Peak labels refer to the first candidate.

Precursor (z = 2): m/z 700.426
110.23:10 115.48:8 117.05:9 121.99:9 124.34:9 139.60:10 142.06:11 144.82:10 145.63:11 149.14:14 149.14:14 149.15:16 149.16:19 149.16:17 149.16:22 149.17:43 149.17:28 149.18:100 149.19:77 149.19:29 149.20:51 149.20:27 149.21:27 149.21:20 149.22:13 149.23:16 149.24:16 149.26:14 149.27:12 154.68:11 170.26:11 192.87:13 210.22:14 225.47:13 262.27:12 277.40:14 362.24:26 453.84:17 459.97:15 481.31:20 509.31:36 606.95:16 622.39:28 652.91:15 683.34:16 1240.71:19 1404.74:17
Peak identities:
362.24,b1
509.31,b2
622.39,b3
481.31,a2
Plausible peptides:
* [TMTpro]-GFLPETK[TMTpro] | fair

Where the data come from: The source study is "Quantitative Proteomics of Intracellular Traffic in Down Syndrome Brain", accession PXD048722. Sample from Mus musculus. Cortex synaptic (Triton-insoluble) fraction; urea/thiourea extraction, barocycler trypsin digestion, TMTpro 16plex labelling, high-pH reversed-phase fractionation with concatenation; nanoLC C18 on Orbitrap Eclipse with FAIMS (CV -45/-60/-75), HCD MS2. Experimental condition: strain: Ts65Dn x B6C3F1 offspring; material: cerebral cortex synaptic fraction; extract: Triton-insoluble synaptic fraction. Digestion was done with trypsin.